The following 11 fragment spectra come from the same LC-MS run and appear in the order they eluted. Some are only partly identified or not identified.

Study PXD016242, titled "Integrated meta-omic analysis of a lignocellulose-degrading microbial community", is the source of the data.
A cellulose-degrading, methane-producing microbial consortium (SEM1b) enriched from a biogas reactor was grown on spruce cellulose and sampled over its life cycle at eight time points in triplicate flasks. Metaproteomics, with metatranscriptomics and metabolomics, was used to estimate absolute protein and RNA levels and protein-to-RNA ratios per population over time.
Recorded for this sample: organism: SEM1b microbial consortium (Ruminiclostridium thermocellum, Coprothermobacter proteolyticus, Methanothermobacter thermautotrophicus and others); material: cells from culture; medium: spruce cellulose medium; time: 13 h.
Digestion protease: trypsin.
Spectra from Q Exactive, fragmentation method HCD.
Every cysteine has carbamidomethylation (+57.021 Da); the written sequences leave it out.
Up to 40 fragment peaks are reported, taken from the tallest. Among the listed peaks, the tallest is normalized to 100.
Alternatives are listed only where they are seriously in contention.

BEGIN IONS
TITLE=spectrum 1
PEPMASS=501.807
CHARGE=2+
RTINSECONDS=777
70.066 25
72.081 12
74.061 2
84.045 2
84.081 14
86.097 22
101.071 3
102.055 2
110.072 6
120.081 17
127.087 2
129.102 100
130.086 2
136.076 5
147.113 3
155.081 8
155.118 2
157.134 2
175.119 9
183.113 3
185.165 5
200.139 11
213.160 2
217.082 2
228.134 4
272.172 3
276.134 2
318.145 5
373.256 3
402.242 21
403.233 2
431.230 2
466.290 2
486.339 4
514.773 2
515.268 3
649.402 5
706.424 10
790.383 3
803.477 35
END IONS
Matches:
#1 AKPGYIVVR: good, 90%
PTMs: none
Intensity explained: 56%
Backbone bonds with an ion: 7 of 8
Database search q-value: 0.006
Protein: Large ribosomal subunit protein eL15 (rpl15e, O26786)
Order not fixed by the main ion series: none
What each peak is:
* 70.066 = Imm-P
* 72.081 = Imm-V
* 84.081 = Imm-K-NH3
* 86.097 = Imm-L/I
* 127.087 = PG-CO internal
* 136.076 = Imm-Y
* 155.081 = PG internal
* 175.119 = y1
* 183.113 = b2-NH3
* 185.165 = IV-CO internal
* 200.139 = b2
* 213.160 = IV internal
* 318.145 = PGY internal
* 373.256 = y3
* 402.242 = y7 2+
* 431.230 = PGYI internal
* 466.290 = y8 2+
* 486.339 = y4
* 649.402 = y5
* 706.424 = y6
* 803.477 = y7

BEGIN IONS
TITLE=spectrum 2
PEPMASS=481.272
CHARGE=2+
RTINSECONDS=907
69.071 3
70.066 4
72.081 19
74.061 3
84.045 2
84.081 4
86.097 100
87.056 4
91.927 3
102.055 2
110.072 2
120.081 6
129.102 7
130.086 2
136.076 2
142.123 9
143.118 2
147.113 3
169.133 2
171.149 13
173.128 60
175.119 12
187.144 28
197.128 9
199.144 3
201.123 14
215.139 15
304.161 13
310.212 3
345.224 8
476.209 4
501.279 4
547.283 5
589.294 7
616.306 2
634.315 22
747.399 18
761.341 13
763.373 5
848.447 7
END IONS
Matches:
#1 ITISSDAVR: firm, 98%
PTMs: none
Intensity explained: 73%
Backbone bonds with an ion: 6 of 8
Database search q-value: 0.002
Protein: Cell shape-determining protein MreB (mreB, B5Y7Z0)
Order not fixed by the main ion series: S5-D6, A7-V8
What each peak is:
* 72.081 = Imm-V
* 74.061 = Imm-T
* 86.097 = Imm-L/I
* 173.128 = IS-CO internal
* 175.119 = y1
* 187.144 = a2
* 197.128 = b2-H2O
* 201.123 = IS internal
* 215.139 = b2
* 310.212 = b3-H2O
* 345.224 = y3
* 547.283 = y5
* 616.306 = y6-H2O
* 634.315 = y6
* 747.399 = y7
* 848.447 = y8

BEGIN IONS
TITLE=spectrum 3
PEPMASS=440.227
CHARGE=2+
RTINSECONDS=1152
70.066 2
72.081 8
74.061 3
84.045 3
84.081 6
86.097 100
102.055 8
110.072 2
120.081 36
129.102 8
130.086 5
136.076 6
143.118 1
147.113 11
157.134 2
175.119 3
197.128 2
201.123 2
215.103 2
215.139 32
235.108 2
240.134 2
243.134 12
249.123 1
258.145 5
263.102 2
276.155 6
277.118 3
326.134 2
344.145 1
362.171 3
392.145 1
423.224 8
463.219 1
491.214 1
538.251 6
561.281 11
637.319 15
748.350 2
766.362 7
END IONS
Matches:
#1 LEVDFEK: firm, 98%
PTMs: none
Intensity explained: 89%
Backbone bonds with an ion: 6 of 6
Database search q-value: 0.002
Protein: SEC-C motif domain protein (Cthe_0060, A3DBH2)
Order not fixed by the main ion series: none
What each peak is:
* 72.081 = Imm-V
* 84.045 = Imm-E-H2O
* 84.081 = Imm-K-NH3
* 86.097 = Imm-L/I
* 102.055 = Imm-E
* 120.081 = Imm-F
* 129.102 = y1-H2O
* 130.086 = y1-NH3
* 147.113 = y1
* 215.103 = VD internal
* 215.139 = a2
* 235.108 = DF-CO internal
* 243.134 = b2
* 249.123 = FE-CO internal
* 258.145 = y2-H2O
* 263.102 = DF internal
* 276.155 = y2
* 277.118 = FE internal
* 326.134 = EVD-H2O internal
* 344.145 = EVD internal
* 362.171 = VDF internal
* 392.145 = DFE internal
* 423.224 = y3
* 491.214 = EVDF internal
* 538.251 = y4
* 637.319 = y5
* 748.350 = y6-H2O
* 766.362 = y6

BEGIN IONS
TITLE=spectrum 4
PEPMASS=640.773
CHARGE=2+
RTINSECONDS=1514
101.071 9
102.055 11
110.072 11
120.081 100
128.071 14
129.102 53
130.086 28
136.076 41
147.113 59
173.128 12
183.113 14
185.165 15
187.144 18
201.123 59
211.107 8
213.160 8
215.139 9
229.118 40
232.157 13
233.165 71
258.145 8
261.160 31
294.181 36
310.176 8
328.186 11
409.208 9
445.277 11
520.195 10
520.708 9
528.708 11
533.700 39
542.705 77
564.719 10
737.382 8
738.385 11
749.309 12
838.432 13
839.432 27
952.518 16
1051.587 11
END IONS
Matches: no reliable match

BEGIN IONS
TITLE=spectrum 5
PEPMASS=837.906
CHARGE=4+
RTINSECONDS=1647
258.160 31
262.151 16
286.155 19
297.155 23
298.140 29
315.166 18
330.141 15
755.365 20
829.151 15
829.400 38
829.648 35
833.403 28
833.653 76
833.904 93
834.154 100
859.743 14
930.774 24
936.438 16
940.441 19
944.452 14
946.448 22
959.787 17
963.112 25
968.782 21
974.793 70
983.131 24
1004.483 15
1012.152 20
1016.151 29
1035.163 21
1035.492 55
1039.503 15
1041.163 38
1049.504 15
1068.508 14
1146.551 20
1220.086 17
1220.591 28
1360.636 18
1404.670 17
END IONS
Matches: no confident match

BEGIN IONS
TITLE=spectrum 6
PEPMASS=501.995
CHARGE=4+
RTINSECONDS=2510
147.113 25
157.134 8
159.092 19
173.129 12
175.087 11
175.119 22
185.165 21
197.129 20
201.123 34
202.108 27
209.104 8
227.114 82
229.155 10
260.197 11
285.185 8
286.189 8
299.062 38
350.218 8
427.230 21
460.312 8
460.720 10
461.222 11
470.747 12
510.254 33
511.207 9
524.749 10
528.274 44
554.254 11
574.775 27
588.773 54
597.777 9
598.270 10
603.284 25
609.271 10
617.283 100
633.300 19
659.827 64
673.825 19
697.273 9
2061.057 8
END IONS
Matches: not identified

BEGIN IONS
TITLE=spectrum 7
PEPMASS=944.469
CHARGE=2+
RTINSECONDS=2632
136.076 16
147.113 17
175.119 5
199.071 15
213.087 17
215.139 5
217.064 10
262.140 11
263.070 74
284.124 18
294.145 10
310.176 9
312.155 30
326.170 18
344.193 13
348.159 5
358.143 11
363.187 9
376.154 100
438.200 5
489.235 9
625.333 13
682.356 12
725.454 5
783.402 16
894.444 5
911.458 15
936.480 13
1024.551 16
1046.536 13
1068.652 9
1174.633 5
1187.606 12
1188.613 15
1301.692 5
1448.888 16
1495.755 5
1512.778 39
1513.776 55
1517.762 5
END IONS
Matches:
#1 M[Oxidation]DIPDLYLQTGPAFYK: firm, 99%
PTMs: oxidation on M1
Intensity explained: 77%
Backbone bonds with an ion: 10 of 15
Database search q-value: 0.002
Protein: V-type ATP synthase subunit D (atpD, B5Y8B7)
Order not fixed by the main ion series: M1-D2, P4-L6, P12-F14
What each peak is:
* 136.076 = Imm-Y
* 147.113 = y1
* 199.071 = b2-CH4SO
* 213.087 = PD internal
* 263.070 = b2
* 310.176 = y2
* 312.155 = b3-CH4SO
* 326.170 = DIP internal
* 348.159 = a3
* 358.143 = b3-H2O
* 376.154 = b3
* 489.235 = PDLY internal
* 625.333 = y5
* 682.356 = y6
* 783.402 = y7
* 894.444 = y8-NH3
* 911.458 = y8
* 1024.551 = y9
* 1187.606 = y10
* 1188.613 = y10 isotope
* 1495.755 = y13-NH3
* 1512.778 = y13
* 1513.776 = y13 isotope

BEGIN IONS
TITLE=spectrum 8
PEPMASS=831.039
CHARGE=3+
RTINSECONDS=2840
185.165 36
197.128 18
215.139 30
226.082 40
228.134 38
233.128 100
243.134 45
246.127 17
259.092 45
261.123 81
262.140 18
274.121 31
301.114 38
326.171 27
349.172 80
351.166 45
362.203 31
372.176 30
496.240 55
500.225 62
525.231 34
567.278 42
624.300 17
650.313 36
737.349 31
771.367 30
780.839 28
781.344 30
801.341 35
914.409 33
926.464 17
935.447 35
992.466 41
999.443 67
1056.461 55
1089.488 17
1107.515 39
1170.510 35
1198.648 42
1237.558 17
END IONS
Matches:
#1 ENGLEELEPYFNGPTSM[Oxidation]AFSDK: good, 90%
PTMs: oxidation on M17
Intensity explained: 73%
Backbone bonds with an ion: 10 of 21
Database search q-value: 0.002
Protein: Large ribosomal subunit protein uL10 (rplJ, A3DIZ2)
Order not fixed by the main ion series: E1-G3, L4-E8, P9-F11, P14-T15, S16-M17, D21-K22
What each peak is:
* 215.139 = LE-CO internal
* 226.082 = b2-H2O
* 233.128 = PY-CO internal
* 243.134 = LE internal
* 259.092 = EE internal
* 261.123 = PY internal
* 262.140 = y2
* 301.114 = b3
* 349.172 = y3
* 372.176 = LEE internal
* 496.240 = y4
* 500.225 = y9 2+
* 525.231 = b5-H2O
* 567.278 = y5
* 650.313 = y6-CH4SO
* 737.349 = y7-CH4SO
* 780.839 = y14-NH3 2+
* 781.344 = y14-NH3 2+ isotope
* 801.341 = y7
* 914.409 = b8
* 935.447 = y9-CH4SO
* 992.466 = y10-CH4SO
* 999.443 = y9
* 1056.461 = y10
* 1170.510 = y11

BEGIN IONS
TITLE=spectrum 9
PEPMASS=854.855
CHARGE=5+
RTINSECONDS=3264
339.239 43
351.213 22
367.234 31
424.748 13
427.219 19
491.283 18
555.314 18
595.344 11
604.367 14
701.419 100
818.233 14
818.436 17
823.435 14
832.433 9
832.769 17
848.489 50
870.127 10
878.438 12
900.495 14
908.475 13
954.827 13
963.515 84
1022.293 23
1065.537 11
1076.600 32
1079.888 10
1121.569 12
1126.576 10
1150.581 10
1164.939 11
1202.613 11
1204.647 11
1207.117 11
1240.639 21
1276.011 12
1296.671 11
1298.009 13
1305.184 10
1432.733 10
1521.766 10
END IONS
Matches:
#1 SVPVGILDITLYRDDLSM[Oxidation]LSEHPIINGTQIDFPITDKK: good, 90%
PTMs: oxidation on M18
Intensity explained: 58%
Backbone bonds with an ion: 10 of 37
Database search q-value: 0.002
Protein: Bifunctional protein PyrR (pyrR, A3DE09)
Order not fixed by the main ion series: S1-V4, G5-S17, M18-H22, P23-T28, T35-K38
What each peak is:
* 351.213 = y6 2+
* 367.234 = PVGI internal
* 424.748 = y7 2+
* 427.219 = PITD internal
* 491.283 = y4
* 555.314 = PITDK internal
* 595.344 = PVGILD internal
* 604.367 = y5
* 701.419 = y6
* 848.489 = y7
* 900.495 = y16 2+
* 963.515 = y8
* 1076.600 = y9
* 1204.647 = y10
* 1207.117 = y21 2+
* 1296.671 = y34 3+

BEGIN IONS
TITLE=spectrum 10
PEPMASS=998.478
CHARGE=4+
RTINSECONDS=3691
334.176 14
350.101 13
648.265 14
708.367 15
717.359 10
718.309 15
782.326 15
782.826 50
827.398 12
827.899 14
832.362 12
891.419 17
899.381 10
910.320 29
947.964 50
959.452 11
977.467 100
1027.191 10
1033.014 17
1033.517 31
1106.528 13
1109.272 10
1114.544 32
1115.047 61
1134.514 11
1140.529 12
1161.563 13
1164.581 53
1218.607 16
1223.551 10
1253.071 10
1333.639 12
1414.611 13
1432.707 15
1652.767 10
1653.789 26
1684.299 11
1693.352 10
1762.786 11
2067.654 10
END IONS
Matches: no reliable match

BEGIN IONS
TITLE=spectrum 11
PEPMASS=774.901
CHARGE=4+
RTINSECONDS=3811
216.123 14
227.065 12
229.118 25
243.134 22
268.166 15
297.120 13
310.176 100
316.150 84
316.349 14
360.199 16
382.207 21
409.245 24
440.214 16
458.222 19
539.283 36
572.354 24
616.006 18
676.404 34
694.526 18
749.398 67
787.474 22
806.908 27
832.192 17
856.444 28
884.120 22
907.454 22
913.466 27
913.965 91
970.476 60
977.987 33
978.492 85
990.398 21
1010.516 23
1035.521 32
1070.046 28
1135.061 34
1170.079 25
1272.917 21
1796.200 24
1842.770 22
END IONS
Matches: unknown